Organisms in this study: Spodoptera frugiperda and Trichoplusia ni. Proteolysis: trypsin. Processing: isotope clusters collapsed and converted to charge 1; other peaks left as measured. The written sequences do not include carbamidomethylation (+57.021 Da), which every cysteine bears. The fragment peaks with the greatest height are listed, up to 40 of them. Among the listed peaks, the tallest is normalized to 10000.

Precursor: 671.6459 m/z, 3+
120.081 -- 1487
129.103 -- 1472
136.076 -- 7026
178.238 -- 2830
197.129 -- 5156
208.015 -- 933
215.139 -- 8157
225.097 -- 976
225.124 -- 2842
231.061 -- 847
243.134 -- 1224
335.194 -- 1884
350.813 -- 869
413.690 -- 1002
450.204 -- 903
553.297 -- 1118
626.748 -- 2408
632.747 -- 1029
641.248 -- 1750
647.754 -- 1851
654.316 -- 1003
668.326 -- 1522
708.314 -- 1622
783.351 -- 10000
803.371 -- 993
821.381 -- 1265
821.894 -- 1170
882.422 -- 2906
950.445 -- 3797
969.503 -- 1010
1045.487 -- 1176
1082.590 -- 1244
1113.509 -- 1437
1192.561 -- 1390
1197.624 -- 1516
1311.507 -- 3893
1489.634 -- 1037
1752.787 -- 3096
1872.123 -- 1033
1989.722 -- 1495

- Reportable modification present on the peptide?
  Yes. To be listed: deamidation on N11.

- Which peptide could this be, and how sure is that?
  EIEPSHQFYVN[Deamidated]DAFTSK
Conf.: 0.99

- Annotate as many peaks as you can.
  783.351 = y7, 215.139 = a2, 136.076 = immonium Y, 950.445 = b8-H2O, 1752.787 = y15-H2O, 882.422 = y8, 225.124 = b2-H2O, 335.194 = y3, 668.326 = y6, 120.081 = immonium F, 129.103 = y1-H2O, 1113.509 = b9-H2O, 1192.561 = y10, 821.381 = b7, 243.134 = b2, 1045.487 = y9, 553.297 = y5, 803.371 = b7-H2O, 225.097 = internal-SH, 231.061 = internal-N[Deamidated]D

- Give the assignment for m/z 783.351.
  The ion y7 gives the peak at m/z 783.351; it corresponds to the last 7 residues (NDAFTSK), charge 1+.

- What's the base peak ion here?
  Ion y7 is the peak at m/z 783.351: the last 7 residues (NDAFTSK), charge 1+.

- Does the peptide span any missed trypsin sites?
  None present.